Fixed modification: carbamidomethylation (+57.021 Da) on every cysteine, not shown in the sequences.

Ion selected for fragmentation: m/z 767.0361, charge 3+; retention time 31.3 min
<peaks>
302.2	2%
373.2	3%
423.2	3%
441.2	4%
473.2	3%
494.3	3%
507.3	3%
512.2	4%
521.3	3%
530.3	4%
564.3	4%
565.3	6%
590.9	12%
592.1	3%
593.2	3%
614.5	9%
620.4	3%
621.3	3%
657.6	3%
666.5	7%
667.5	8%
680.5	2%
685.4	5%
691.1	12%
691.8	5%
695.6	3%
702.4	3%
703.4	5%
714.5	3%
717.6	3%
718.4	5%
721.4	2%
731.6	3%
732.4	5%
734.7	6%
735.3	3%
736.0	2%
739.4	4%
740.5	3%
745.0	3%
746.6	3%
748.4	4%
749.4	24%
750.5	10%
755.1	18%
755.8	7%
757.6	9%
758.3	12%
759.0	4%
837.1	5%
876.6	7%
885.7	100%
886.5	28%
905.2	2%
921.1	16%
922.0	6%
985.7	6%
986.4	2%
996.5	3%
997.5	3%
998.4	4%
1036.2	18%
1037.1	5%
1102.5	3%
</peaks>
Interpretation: EVTEAPGPHLAEIDEHTPNSR (highly likely)
Modified residues: none
Chemical formula: C97H151N29O36
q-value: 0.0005
Protein: Survival protein SurE-like phosphatase/nucleotidase domain-containing protein (CHLRE_10g436500v5, A8IGE2)
Residues: 216-236
Species: Chlamydomonas reinhardtii
Measured neutral mass: 2298.086 Da
Stretches of unproven order: E1-V2, T3-E4, G7-A11, E12-T17, P18-R21
Ion assignments: 302.2 [a3], 441.2 [b4-H2O], 473.2 [y4], 512.2 [b5-H2O], 530.3 [b5], 614.5 [y17^3], 691.1 [y19^3 or y12^2], 837.1 [y15^2], 885.7 [y16^2], 921.1 [y17^2], 1036.2 [y19^2], 1102.5 [b11]

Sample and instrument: organism=Chlamydomonas reinhardtii. Conditions of this sample: run type: fraction series; material: whole cells; fraction: 50. Digestion: trypsin. Fragmentation | CID. Expect fragment mass errors of up to 0.5 m/z.